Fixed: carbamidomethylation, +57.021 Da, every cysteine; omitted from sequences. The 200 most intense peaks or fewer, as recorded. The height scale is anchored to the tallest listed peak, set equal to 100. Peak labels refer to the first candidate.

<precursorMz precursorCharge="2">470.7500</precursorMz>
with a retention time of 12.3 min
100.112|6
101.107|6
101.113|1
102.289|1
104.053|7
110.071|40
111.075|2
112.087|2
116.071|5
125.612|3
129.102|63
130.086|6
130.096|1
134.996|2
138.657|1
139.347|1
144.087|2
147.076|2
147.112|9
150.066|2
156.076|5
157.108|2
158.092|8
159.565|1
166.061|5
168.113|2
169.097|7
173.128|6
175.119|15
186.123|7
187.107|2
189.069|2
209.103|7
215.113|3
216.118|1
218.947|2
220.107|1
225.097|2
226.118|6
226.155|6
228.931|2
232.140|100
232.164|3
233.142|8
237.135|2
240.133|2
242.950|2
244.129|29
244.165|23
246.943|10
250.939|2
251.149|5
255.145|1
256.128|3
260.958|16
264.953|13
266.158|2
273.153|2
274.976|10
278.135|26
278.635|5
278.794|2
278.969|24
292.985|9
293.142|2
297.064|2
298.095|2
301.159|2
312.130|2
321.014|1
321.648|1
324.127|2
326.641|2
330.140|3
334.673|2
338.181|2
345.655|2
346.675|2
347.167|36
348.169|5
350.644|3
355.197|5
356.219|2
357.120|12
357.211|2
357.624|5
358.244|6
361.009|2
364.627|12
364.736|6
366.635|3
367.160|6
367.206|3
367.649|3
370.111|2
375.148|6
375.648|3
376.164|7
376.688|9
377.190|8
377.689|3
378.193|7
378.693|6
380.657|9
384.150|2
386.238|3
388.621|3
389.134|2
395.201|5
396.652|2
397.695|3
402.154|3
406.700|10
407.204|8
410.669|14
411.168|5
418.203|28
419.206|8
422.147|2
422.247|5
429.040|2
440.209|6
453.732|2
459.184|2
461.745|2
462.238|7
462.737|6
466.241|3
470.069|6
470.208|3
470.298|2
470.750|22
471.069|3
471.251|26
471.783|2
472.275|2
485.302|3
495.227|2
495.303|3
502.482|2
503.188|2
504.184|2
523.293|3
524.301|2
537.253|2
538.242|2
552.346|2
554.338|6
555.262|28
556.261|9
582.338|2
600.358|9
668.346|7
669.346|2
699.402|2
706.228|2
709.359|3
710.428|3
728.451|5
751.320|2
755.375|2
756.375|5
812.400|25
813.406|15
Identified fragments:
y2: 232.140
Imm-H: 110.071
y3: 347.167
y4: 418.203
y5: 555.262
y5++: 278.135
y8: 812.400
precursor++: 470.750
y1: 175.119
y8 isotope: 813.406
y8++: 406.700
y5 isotope: 556.261
y4 isotope: 419.206
y2 isotope: 233.142
y8++ isotope: 407.204
y1-NH3: 158.092
b2: 186.123
internal HA: 209.103
b2-NH3: 169.097
precursor-NH3++: 462.238
y6: 668.346
a1: 101.107
precursor-NH3++ isotope: 462.737
a4: 358.244
internal GSLH: 395.201
y3 isotope: 348.169
y5++ isotope: 278.635
internal LH: 251.149
y2-NH3: 215.113
y3-NH3: 330.140
b7: 709.359
y8-H2O++: 397.695
b4: 386.238
b3-NH3: 256.128
b5: 523.293
a5: 495.303
y7: 755.375
Imm-R-NH3: 112.087
internal SLH: 338.181
y6 isotope: 669.346
b7-NH3++: 346.675
internal HAN(+0.98): 324.127
precursor-H2O++: 461.745
b3: 273.153
y6++: 334.673
Imm-H isotope: 111.075
b2-H2O: 168.113
b5 isotope: 524.301
y1-H2O: 157.108
b3-H2O: 255.145
Candidate sequences:
1. KGSLHAN(+0.98)GR [high]
Mods: deamidation on N7
Formula: C38H65N15O13
Bonds covered: 8 of 8
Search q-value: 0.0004
Source protein: Ceruloplasmin (CP, P00450)
Species: Homo sapiens

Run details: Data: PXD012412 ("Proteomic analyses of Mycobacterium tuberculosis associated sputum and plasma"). Species in the dataset: Mycobacterium tuberculosis and Homo sapiens. Recorded for this sample: extract: FASP tryptic digest. Digestion was done with trypsin. Acquisition details: instrument Q Exactive, fragmentation HCD.